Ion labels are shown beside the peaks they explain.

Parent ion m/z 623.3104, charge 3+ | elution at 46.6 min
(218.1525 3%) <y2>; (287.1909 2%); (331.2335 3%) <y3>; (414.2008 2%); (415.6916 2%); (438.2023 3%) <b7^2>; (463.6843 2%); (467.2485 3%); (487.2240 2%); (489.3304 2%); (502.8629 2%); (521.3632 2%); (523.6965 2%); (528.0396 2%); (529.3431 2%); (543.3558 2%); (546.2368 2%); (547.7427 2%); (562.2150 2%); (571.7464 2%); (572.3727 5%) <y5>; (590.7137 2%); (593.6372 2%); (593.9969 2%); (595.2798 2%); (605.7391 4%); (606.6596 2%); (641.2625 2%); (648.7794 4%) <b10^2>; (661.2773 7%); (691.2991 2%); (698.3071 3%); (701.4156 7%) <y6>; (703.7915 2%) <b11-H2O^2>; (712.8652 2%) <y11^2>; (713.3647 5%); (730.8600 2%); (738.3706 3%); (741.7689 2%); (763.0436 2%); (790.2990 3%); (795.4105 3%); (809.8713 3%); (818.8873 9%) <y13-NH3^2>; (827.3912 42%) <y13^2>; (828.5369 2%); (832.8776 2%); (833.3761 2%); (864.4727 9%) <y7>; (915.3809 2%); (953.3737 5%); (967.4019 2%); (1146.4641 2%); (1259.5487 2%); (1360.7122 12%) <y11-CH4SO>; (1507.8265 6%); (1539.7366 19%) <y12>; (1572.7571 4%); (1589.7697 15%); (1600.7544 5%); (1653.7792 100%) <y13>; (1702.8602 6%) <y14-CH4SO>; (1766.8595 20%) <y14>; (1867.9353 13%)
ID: TLNDM[Oxidation]RQEYEQLIAK
Probability: 99%
Mods: oxidation on M5; Formula: C79H130N22O28S; Share of listed intensity explained: 63%; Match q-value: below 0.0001; Species: Homo sapiens; Measured neutral mass: 1866.909 Da; Order taken from the database: M5-Q7, Q11-L12, A14-K15

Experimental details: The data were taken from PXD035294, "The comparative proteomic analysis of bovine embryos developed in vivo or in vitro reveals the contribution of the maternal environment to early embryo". Organism: Bos taurus. For digestion, trypsin was used. The mass spectrometer used for acquisition was timsTOF.